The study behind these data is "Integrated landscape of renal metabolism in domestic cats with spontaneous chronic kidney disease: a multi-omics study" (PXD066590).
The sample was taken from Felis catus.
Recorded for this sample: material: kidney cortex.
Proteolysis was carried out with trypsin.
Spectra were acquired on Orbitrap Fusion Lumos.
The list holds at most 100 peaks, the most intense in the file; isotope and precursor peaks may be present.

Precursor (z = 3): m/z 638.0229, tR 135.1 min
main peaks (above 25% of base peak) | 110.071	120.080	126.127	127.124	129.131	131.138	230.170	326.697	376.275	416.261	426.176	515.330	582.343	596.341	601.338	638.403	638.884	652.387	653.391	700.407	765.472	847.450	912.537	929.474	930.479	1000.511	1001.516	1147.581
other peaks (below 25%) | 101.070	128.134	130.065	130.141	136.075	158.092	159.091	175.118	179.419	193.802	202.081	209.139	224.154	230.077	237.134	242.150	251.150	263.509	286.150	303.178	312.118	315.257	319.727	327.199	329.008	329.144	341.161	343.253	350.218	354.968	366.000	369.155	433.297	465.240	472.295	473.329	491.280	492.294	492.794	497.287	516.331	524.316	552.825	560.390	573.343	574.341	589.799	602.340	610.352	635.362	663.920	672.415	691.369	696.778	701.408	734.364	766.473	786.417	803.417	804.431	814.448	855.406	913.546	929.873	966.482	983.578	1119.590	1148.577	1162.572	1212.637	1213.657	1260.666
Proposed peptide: [+229.1629]-LEEVNDAFLHVIQR - near certain
Mods: a TMT 6/10/11-plex tag on the N-terminus; Mass error: +2.7 ppm; Intensity explained: 73%
Labelled peaks: 101.070 -> imm Q, 110.071 -> imm H, 120.080 -> imm F, 126.127 -> reporter ion, 127.124 -> reporter ion, 128.134 -> reporter ion, 129.131 -> reporter ion, 130.141 -> reporter ion, 131.138 -> reporter ion, 158.092 -> y1-NH3, 175.118 -> y1, 202.081 -> int. ND-CO, 209.139 -> int. HV-CO, 230.077 -> int. ND, 230.170 -> whole tag, 237.134 -> int. HV, 242.150 -> int. IQ, 251.150 -> int. LH, 286.150 -> y2-NH3, 303.178 -> y2, 315.257 -> a1, 326.697 -> y5++, 327.199 -> y5++ isotope, 329.144 -> int. VND, 343.253 -> b1, 350.218 -> int. LHV, 416.261 -> y3, 472.295 -> b2, 492.294 -> y8++, 492.794 -> y8++ isotope, 497.287 -> int. FLHV, 515.330 -> y4, 516.331 -> y4 isotope, 573.343 -> a3, 601.338 -> b3, 602.340 -> b3 isotope, 635.362 -> y5-NH3, 652.387 -> y5, 653.391 -> y5 isotope, 672.415 -> a4, 700.407 -> b4, 701.408 -> b4 isotope, 765.472 -> y6, 766.473 -> y6 isotope, 814.448 -> b5, 912.537 -> y7, 913.546 -> y7 isotope, 929.474 -> b6, 930.479 -> b6 isotope, 983.578 -> y8, 1000.511 -> b7, 1001.516 -> b7 isotope, 1119.590 -> a8, 1147.581 -> b8, 1148.577 -> b8 isotope, 1212.637 -> y10, 1260.666 -> b9